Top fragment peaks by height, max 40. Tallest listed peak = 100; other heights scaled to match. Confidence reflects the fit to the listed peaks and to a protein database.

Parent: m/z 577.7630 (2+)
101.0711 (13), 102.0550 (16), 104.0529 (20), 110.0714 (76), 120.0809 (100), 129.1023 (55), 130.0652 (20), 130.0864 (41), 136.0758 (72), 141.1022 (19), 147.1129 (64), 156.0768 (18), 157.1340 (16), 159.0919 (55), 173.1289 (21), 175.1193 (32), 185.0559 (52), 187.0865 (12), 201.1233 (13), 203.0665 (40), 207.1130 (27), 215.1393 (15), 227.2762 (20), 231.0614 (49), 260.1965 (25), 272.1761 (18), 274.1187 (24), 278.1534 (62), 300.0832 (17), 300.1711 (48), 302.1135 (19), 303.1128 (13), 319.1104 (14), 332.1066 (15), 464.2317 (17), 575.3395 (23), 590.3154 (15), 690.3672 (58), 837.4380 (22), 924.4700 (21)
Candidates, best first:
#1 DDSFDTDVLK - 99%
Molecular formula: C49H75N11O21 | Precursor error: -2.1 ppm | Matched intensity: 42% | Bonds covered: 6 of 9 | Precursor neutral mass: 1153.511 Da | Order not fixed by the main ion series: T6-V8
Peak identities: {"120.0809": "imm(F)", "147.1129": "y1+", "690.3672": "y6+", "129.1023": "y1-H2O+", "231.0614": "b2+", "130.0864": "y1-NH3+", "203.0665": "a2+", "260.1965": "y2+", "575.3395": "y5+", "837.4380": "y7+", "924.4700": "y8+", "300.0832": "b3-H2O+", "332.1066": "internal-DTD"}

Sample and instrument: Enzyme used for proteolysis: trypsin. Fragmentation mode: HCD.